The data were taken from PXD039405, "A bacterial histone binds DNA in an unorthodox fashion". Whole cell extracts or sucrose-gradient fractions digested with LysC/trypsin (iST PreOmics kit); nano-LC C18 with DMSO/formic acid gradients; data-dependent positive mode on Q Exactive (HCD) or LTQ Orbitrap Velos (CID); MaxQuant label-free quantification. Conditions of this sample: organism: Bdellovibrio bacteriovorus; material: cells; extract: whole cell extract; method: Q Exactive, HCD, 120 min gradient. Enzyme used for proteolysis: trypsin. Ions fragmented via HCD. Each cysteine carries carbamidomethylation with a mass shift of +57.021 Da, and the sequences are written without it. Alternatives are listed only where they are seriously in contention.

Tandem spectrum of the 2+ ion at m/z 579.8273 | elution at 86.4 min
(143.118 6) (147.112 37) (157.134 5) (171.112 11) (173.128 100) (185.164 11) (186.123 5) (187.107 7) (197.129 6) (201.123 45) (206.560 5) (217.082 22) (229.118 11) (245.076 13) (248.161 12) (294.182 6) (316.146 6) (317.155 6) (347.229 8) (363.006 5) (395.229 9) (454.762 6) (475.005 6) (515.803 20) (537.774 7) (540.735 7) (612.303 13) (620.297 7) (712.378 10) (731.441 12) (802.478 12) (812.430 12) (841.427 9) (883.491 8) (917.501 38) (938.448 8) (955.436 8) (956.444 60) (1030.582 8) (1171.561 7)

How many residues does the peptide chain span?
Its length is 11 residues.

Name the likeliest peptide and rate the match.
GALDALRDVTK, very strong, 99%

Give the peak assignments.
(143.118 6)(unknown) (147.112 37)(y(1)) (157.134 5)(unknown) (171.112 11)(unknown) (173.128 100)(unknown) (185.164 11)(unknown) (186.123 5)(unknown) (187.107 7)(unknown) (197.129 6)(unknown) (201.123 45)(unknown) (206.560 5)(unknown) (217.082 22)(unknown) (229.118 11)(unknown) (245.076 13)(unknown) (248.161 12)(y(2)) (294.182 6)(unknown) (316.146 6)(unknown) (317.155 6)(unknown) (347.229 8)(y(3)) (363.006 5)(unknown) (395.229 9)(unknown) (454.762 6)(unknown) (475.005 6)(unknown) (515.803 20)(y(9)++) (537.774 7)(unknown) (540.735 7)(unknown) (612.303 13)(unknown) (620.297 7)(unknown) (712.378 10)(unknown) (731.441 12)(y(6)) (802.478 12)(y(7)) (812.430 12)(b(8)) (841.427 9)(unknown) (883.491 8)(unknown) (917.501 38)(y(8)) (938.448 8)(unknown) (955.436 8)(unknown) (956.444 60)(unknown) (1030.582 8)(y(9)) (1171.561 7)(unknown)

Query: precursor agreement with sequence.
Calculated m/z: 579.8275; error: -0.3 ppm.

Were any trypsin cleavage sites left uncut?
Missed sites: 1, after R7.

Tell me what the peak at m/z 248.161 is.
Ion y(2) is the peak at m/z 248.161: the last 2 residues (TK), charge 1+.